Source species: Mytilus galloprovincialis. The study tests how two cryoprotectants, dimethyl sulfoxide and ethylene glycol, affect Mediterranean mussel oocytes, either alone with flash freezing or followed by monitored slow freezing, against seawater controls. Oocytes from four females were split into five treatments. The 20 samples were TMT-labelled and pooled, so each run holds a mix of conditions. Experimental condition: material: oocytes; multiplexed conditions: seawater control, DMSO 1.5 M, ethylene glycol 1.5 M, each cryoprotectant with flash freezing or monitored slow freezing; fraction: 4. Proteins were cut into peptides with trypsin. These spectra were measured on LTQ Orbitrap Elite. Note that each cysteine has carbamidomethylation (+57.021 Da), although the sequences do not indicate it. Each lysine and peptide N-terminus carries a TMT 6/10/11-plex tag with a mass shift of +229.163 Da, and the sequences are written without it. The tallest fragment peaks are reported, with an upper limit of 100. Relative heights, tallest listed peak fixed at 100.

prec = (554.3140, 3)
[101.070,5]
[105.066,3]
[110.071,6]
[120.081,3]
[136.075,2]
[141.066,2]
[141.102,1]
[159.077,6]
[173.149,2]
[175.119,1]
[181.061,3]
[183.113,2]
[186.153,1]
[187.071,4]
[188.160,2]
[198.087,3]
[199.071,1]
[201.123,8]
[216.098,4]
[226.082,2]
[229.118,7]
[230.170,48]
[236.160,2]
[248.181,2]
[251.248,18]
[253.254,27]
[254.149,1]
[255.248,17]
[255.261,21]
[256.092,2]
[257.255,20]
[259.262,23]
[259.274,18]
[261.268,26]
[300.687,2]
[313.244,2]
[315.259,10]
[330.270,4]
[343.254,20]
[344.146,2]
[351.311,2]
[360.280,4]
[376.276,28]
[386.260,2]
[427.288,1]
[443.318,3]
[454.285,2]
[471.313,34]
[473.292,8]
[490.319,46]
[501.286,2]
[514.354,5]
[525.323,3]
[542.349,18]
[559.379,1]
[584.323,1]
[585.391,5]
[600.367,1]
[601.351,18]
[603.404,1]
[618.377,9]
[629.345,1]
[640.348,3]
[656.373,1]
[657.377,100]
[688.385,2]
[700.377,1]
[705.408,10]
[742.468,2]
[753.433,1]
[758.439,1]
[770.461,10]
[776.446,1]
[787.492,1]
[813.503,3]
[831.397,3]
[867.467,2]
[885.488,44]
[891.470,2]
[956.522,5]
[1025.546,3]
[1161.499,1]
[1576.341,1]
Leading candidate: LQADLDASQNK (confidence 0.99)
Calculated monoisotopic mass: 1659.9197 Da | Precursor error: +0.3 ppm | Intensity explained: 66% | Bond coverage: 10 of 10 | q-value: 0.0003 | Protein match: Golgi integral membrane protein 4 (MGAL_10B053528, A0A8B6G398) | Protein positions: 162-172 | Species: Mytilus galloprovincialis | Measured neutral mass: 1659.920 Da
Fragment assignments:
101.070	immonium Q
141.066	int(AS-H2O)
159.077	int(AS)
187.071	int(AD)
198.087	int(SQ-H2O)
201.123	int(DL-CO)
216.098	int(SQ)
229.118	int(DL)
230.170	cleaved tag
315.259	a1
343.254	b1
344.146	int(DLD)
376.276	y1
443.318	a2
454.285	b2-NH3
471.313	b2
473.292	y2-NH3
490.319	y2
514.354	a3
525.323	b3-NH3
542.349	b3
600.367	y3-H2O
601.351	y3-NH3
618.377	y3
640.348	b4-NH3
657.377	b4
688.385	y4-NH3
705.408	y4
742.468	a5
753.433	b5-NH3
758.439	y5-H2O
770.461	b5
776.446	y5
885.488	b6
891.470	y6
956.522	b7
1025.546	b8-H2O